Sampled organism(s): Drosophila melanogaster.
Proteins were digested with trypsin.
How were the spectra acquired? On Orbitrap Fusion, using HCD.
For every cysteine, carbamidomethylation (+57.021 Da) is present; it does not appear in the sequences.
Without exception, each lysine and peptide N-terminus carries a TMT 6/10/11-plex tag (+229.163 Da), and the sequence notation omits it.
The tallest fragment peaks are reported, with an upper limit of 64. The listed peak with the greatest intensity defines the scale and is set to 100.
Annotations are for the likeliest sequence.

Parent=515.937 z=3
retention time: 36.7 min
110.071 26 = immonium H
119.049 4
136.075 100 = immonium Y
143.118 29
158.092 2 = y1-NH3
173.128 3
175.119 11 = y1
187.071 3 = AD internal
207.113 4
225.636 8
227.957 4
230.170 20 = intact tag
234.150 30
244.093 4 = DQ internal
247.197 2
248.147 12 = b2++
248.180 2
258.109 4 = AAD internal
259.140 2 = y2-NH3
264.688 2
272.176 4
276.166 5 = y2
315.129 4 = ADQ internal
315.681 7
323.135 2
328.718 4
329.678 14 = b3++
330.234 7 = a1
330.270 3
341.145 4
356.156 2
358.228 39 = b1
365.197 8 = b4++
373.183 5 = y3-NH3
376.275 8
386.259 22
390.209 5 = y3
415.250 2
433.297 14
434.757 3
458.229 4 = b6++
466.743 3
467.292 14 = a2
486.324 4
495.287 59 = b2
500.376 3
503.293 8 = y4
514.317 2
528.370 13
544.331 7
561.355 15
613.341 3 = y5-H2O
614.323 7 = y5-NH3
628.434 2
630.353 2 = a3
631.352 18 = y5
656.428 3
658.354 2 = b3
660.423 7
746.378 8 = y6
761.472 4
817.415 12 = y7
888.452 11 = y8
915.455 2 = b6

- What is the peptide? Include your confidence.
  QHYAADQINTR
Confidence in the match: high

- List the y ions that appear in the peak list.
  y1, y2, y3, y4, y5, y6, y7 and y8.

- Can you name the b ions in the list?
  b1, b2, b3, b4 and b6.

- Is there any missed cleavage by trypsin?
  None present.

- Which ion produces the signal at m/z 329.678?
  The peak at m/z 329.678 belongs to b3++, i.e. the first 3 residues (QHY), charge 2+.